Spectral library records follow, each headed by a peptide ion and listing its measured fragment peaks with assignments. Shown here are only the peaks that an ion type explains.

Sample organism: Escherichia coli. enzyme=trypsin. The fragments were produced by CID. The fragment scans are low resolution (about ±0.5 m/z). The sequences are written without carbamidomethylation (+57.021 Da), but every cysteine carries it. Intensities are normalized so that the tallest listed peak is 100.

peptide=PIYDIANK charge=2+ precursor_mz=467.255
183.2  26 a2
211.2  16 b2
332.1  3 y3
374.1  4 b3
445.2  14 y4
489.3  8 b4
560.2  9 y5
561.3  3 y5 13C
602.3  4 b5
673.3  3 b6
723.4  100 y6
724.3  31 y6 13C
836.4  7 y7
837.4  4 y7 13C
Confidence: 99%

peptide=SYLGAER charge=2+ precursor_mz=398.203
175.1  6 y1
223.1  47 a2
251.1  43 b2
304.2  2 y2
364.2  27 b3
365.2  6 b3 13C
375.2  4 y3
389.1  15 p-H2O^2+
421.2  3 b4
432.2  44 y4
433.2  9 y4 13C
474.2  6 b5-H2O
475.1  1 b5-H2O 13C
545.3  100 y5
546.3  30 y5 13C
Confidence: 99%

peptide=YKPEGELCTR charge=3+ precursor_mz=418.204
275.2  52 y4^2+
288.2  11 b5^2+
292.1  21 b2
352.8  48 b6^2+
400.3  45 b7-H2O^2+
409.4  75 b7^2+
412.2  74 p-H2O^3+
436.2  100 y3
437.2  19 y3 13C
481.3  70 y8^2+
549.2  49 y4
575.2  7 b5
704.3  39 b6
705.3  18 b6 13C
Confidence: 99%

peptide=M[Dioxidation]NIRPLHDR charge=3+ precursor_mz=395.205
136.0  5 a1
175.1  12 y1
261.1  8 b2-NH3
274.2  19 b4^2+
278.1  33 b2
290.1  6 y2
319.2  13 y5^2+
427.2  19 y3
428.2  4 y3 13C
454.0  100 y7^2+
505.3  6 b8^2+
510.8  11 y8^2+
547.3  11 b4
548.2  4 b4 13C
637.4  18 y5
638.3  5 y5 13C
757.4  4 b6
Confidence: 90%

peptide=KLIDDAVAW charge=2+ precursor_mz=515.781
205.1  30 y1
276.1  33 y2
355.2  4 b3
375.2  3 y3
506.6  30 p-H2O^2+
585.2  4 b5
656.3  5 b6
676.2  5 y6
755.4  59 b7
756.4  21 b7 13C
789.3  2 y7
826.5  100 b8
827.4  39 b8 13C
Confidence: 99%